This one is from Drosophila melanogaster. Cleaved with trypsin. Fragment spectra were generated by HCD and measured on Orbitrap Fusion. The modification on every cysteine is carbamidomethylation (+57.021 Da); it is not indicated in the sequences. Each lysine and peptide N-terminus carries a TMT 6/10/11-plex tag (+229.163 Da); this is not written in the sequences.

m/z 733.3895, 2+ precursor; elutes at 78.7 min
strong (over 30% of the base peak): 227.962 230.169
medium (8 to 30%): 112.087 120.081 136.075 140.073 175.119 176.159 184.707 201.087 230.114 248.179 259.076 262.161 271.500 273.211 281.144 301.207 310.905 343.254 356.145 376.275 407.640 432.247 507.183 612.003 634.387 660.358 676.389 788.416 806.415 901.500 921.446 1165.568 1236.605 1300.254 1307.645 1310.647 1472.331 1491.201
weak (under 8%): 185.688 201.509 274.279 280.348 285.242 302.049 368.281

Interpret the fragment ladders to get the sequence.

In neutral form, the 2+ precursor at m/z 733.3895 has a mass of 1464.764 Da.

y-ion ladder, read starting at the C-terminus, from H2O plus a proton (19.018):
y1 175.119: +156.101 = R
y ion 806.415: +631.296 = an open gap
y ion 921.446: +115.031 = D
y ion 1165.568: +244.122 = possibly F + P, or L/I + M (order not shown)
Last y ion to whole peptide (MH+): 300.20 = A with the terminal +229.16

We read the b series from the N-terminus, starting from a proton (1.007):
b1 301.207: +300.200 = A with the terminal +229.16
b2 432.247: +131.040 = M
b4 660.358: +228.111 = possibly D + L/I, or E + V, or M + P (order not shown)
b5 788.416: +128.058 = Q
b6 901.500: +113.084 = L/I

From b 432.247, y 921.446 and the neutral mass: 113.09 = L/I
From b 901.500, y 175.119 and the neutral mass: 390.16 = an open gap

Partial sequence: AMLDQL<390.16>R. I and L are not distinguished.

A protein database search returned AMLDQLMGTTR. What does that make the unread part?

390.16 Da is MGTT, whose residues add up to 390.157.
Calculated mass 1464.763 Da; observed 1464.764 Da.

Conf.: 0.99
Labelled peaks:
112.09 → R-NH3 immonium
175.12 → y1
230.17 → whole tag
273.21 → a1
301.21 → b1
432.25 → b2
660.36 → b4
788.42 → b5
806.42 → y7
901.50 → b6
921.45 → y8
1165.57 → y10